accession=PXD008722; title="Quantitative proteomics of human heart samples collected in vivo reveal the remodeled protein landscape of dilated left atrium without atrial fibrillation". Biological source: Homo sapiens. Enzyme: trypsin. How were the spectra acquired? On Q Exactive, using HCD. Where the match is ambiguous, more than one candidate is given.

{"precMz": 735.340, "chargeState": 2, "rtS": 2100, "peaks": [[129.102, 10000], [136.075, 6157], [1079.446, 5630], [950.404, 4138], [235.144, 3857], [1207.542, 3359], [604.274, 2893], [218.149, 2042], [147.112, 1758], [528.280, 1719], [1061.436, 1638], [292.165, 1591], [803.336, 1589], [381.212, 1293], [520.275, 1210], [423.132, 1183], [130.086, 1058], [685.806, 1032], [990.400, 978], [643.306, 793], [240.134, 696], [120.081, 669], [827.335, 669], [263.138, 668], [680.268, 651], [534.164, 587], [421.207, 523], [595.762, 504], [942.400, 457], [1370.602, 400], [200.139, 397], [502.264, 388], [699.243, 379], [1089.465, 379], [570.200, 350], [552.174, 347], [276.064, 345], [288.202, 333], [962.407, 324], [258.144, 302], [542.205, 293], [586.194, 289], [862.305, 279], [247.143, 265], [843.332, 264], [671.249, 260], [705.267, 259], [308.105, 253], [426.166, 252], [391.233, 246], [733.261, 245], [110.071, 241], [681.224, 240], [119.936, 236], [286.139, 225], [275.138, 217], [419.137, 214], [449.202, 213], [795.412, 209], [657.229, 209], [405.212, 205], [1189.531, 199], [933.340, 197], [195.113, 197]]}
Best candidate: VYKEFC(+57.02)DFYAK (confidence 99%)
Modifications: carbamidomethylation on C6 | Calculated monoisotopic mass: 1468.6697 Da | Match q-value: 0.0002 | Protein match: LIM and senescent cell antigen-like-containing domain protein 3 (LIMS3, P0CW19)
Identified fragments: {"y1-H2O": 129.10, "imm. Y": 136.08, "y8": 1079.45, "y7": 950.40, "a2": 235.14, "y9": 1207.54, "y9++": 604.27, "y2": 218.15, "y1": 147.11, "y4": 528.28, "y8-H2O": 1061.44, "int YK": 292.17, "y6": 803.34, "y3": 381.21, "b4": 520.28, "int FC(+57.02)D": 423.13, "y1-NH3": 130.09, "y10++": 685.81, "y5": 643.31, "int KE-H2O": 240.13, "imm. F": 120.08, "b2": 263.14, "int YKE": 421.21, "y9-NH3++": 595.76, "b7": 942.40, "y10": 1370.60, "y2-H2O": 200.14, "b4-H2O": 502.26, "b8": 1089.47, "int FC(+57.02)DF": 570.20, "int EFC(+57.02)D": 552.17, "int C(+57.02)D": 276.06, "int KE": 258.14, "int C(+57.02)DFY": 586.19, "int FC(+57.02)": 308.11, "int DFY": 426.17, "b3": 391.23, "int KEF": 405.21, "y9-H2O": 1189.53}